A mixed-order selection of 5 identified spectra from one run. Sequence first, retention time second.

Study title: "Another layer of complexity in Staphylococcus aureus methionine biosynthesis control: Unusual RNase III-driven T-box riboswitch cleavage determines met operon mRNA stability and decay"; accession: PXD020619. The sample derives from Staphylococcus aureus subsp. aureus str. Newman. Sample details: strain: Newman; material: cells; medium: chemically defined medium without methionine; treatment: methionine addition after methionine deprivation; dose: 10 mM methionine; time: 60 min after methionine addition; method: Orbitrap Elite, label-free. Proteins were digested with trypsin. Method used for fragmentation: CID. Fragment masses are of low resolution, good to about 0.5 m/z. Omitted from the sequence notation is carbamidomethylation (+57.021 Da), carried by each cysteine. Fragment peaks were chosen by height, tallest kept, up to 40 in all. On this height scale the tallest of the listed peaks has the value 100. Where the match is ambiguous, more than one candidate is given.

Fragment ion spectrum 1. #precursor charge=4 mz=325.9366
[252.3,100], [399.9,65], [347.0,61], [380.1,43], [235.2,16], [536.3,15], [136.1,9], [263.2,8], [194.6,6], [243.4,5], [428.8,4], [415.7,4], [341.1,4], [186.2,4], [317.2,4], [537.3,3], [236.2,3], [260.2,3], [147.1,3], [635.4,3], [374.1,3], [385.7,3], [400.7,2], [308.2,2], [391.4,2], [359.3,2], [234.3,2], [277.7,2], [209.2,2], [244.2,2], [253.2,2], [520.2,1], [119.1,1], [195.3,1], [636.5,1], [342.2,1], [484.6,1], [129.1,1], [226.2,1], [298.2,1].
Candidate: YVAHLVDDKIK - 99%
Peaks accounted for:
[252.3,100] y(4)++, [399.9,65] b(7)++, [347.0,61] y(9)+++, [380.1,43] y(10)+++, [235.2,16] a(2), [536.3,15] ?, [136.1,9] Imm-Y, [263.2,8] b(2), [194.6,6] y(3)++, [243.4,5] ?, [428.8,4] ?, [415.7,4] y(7)++, [341.1,4] ?, [186.2,4] ?, [317.2,4] ?, [537.3,3] ?, [236.2,3] ?, [260.2,3] y(2), [147.1,3] y(1), [635.4,3] ?, [374.1,3] ?, [385.7,3] ?, [400.7,2] ?, [308.2,2] ?, [391.4,2] ?, [359.3,2] y(6)++, [234.3,2] ?, [277.7,2] ?, [209.2,2] ?, [244.2,2] ?, [253.2,2] ?, [520.2,1] ?, [119.1,1] ?, [195.3,1] ?, [636.5,1] ?, [342.2,1] ?, [484.6,1] ?, [129.1,1] ?, [226.2,1] ?, [298.2,1] ?.
Recorded at 32.2 min

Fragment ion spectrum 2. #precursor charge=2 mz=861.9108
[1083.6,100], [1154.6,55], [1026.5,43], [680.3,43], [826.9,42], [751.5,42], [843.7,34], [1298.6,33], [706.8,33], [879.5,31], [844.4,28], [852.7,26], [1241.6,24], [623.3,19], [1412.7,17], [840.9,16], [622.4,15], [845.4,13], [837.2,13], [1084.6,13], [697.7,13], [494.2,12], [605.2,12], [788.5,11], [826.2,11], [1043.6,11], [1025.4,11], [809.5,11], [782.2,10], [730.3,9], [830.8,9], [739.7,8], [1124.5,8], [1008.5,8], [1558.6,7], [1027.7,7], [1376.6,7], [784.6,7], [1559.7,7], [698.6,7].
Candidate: FYNGSAGFQAGEFTVK - 99%
Peaks accounted for:
[1083.6,100] y(10), [1154.6,55] y(11), [1026.5,43] y(9), [680.3,43] y(6), [826.9,42] ?, [751.5,42] y(7), [843.7,34] ?, [1298.6,33] y(13), [706.8,33] y(14)++, [879.5,31] y(8), [844.4,28] b(8), [852.7,26] precursor-H2O++, [1241.6,24] y(12), [623.3,19] y(5), [1412.7,17] y(14), [840.9,16] ?, [622.4,15] b(6)-H2O, [845.4,13] b(8) isotope, [837.2,13] ?, [1084.6,13] y(10) isotope, [697.7,13] ?, [494.2,12] y(4), [605.2,12] y(5)-H2O, [788.5,11] y(15)++, [826.2,11] ?, [1043.6,11] b(10), [1025.4,11] b(10)-H2O, [809.5,11] ?, [782.2,10] ?, [730.3,9] ?, [830.8,9] ?, [739.7,8] ?, [1124.5,8] ?, [1008.5,8] y(9)-H2O, [1558.6,7] b(15)-H2O, [1027.7,7] ?, [1376.6,7] b(13), [784.6,7] ?, [1559.7,7] ?, [698.6,7] ?.
Recorded at 81.4 min

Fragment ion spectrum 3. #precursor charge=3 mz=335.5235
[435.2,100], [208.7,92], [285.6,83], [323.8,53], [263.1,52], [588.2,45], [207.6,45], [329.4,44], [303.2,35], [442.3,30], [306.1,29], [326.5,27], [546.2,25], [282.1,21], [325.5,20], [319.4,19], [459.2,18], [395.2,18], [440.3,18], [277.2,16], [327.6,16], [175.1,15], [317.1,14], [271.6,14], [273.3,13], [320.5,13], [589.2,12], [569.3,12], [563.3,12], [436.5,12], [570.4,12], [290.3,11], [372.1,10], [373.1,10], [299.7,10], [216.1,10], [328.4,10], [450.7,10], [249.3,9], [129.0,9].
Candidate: SKIIQEMR - 99%
Peaks accounted for:
[435.2,100] y(3), [208.7,92] ?, [285.6,83] b(5)++, [323.8,53] ?, [263.1,52] ?, [588.2,45] ?, [207.6,45] ?, [329.4,44] ?, [303.2,35] ?, [442.3,30] b(4), [306.1,29] y(2), [326.5,27] ?, [546.2,25] y(4)-NH3, [282.1,21] y(4)++, [325.5,20] ?, [319.4,19] ?, [459.2,18] y(7)++, [395.2,18] y(6)++, [440.3,18] ?, [277.2,16] ?, [327.6,16] ?, [175.1,15] y(1), [317.1,14] ?, [271.6,14] ?, [273.3,13] ?, [320.5,13] ?, [589.2,12] ?, [569.3,12] ?, [563.3,12] y(4), [436.5,12] ?, [570.4,12] ?, [290.3,11] ?, [372.1,10] ?, [373.1,10] ?, [299.7,10] ?, [216.1,10] b(2), [328.4,10] ?, [450.7,10] ?, [249.3,9] ?, [129.0,9] ?.
Recorded at 16.8 min

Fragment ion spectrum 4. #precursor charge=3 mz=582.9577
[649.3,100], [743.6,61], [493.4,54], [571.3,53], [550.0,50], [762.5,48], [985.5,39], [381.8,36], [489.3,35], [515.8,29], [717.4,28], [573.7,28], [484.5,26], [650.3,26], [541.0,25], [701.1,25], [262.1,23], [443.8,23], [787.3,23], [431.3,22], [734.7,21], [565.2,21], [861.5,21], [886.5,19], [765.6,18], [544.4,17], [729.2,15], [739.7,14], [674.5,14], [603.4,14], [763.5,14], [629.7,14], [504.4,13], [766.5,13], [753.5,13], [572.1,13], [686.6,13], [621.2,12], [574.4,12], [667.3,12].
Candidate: QHTINYEVLCNLSR - 99%
Peaks accounted for:
[649.3,100] y(5), [743.6,61] b(12)++, [493.4,54] b(8)++, [571.3,53] ?, [550.0,50] b(9)++, [762.5,48] y(6), [985.5,39] b(8), [381.8,36] y(6)++, [489.3,35] y(4), [515.8,29] ?, [717.4,28] ?, [573.7,28] ?, [484.5,26] b(8)-H2O++, [650.3,26] y(5) isotope, [541.0,25] b(9)-H2O++, [701.1,25] ?, [262.1,23] y(2), [443.8,23] b(7)++, [787.3,23] b(13)++, [431.3,22] y(7)++, [734.7,21] ?, [565.2,21] ?, [861.5,21] y(7), [886.5,19] b(7), [765.6,18] ?, [544.4,17] ?, [729.2,15] ?, [739.7,14] ?, [674.5,14] ?, [603.4,14] ?, [763.5,14] y(6) isotope, [629.7,14] b(10)++, [504.4,13] ?, [766.5,13] ?, [753.5,13] ?, [572.1,13] ?, [686.6,13] ?, [621.2,12] ?, [574.4,12] ?, [667.3,12] ?.
Recorded at 69.4 min

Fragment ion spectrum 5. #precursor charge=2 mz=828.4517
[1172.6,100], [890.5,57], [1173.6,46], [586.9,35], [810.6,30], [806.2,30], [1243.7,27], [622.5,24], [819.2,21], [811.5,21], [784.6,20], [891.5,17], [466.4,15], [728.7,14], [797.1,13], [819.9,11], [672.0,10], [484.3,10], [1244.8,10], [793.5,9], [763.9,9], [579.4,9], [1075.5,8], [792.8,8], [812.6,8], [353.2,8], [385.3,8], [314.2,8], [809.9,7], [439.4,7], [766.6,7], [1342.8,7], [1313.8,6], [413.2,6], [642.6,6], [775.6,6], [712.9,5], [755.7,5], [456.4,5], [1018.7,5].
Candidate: SILVAPGKPFGENGNR - 90%
Peaks accounted for:
[1172.6,100] y(11), [890.5,57] y(8), [1173.6,46] y(11) isotope, [586.9,35] y(11)++, [810.6,30] ?, [806.2,30] ?, [1243.7,27] y(12), [622.5,24] y(12)++, [819.2,21] ?, [811.5,21] ?, [784.6,20] ?, [891.5,17] y(8) isotope, [466.4,15] b(5)-H2O, [728.7,14] y(14)++, [797.1,13] ?, [819.9,11] ?, [672.0,10] y(13)++, [484.3,10] b(5), [1244.8,10] y(12) isotope, [793.5,9] y(7), [763.9,9] ?, [579.4,9] ?, [1075.5,8] y(10), [792.8,8] ?, [812.6,8] ?, [353.2,8] ?, [385.3,8] a(4), [314.2,8] b(3), [809.9,7] ?, [439.4,7] ?, [766.6,7] b(8), [1342.8,7] y(13), [1313.8,6] ?, [413.2,6] b(4), [642.6,6] ?, [775.6,6] ?, [712.9,5] ?, [755.7,5] ?, [456.4,5] a(5), [1018.7,5] y(9).
Recorded at 56.8 min